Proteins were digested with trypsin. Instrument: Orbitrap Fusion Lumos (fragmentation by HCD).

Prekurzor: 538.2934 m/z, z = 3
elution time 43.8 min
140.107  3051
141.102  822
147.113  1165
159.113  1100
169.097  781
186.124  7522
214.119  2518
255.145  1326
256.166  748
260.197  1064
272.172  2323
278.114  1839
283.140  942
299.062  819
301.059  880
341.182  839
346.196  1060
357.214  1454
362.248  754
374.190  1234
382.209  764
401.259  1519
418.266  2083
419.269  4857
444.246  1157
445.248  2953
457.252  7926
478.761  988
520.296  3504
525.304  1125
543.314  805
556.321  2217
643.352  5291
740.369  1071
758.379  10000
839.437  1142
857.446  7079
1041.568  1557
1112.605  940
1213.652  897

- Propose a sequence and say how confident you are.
  NVSVTAK[Propionyl]VDSVGQPR
ID confidence: 0.90

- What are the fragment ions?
  y7 758.38
y4 457.25
a2 186.12
y8 857.45
y6 643.35
b2 214.12
y2 272.17
y5 556.32
y9 1041.57
int(TAK[Propionyl]) 357.21
y2-NH3 255.15
y8-H2O 839.44
y7-H2O 740.37
b3-H2O 283.14
y10 1112.61
b12 1213.65
b4-H2O 382.21
int(AK[Propionyl]) 256.17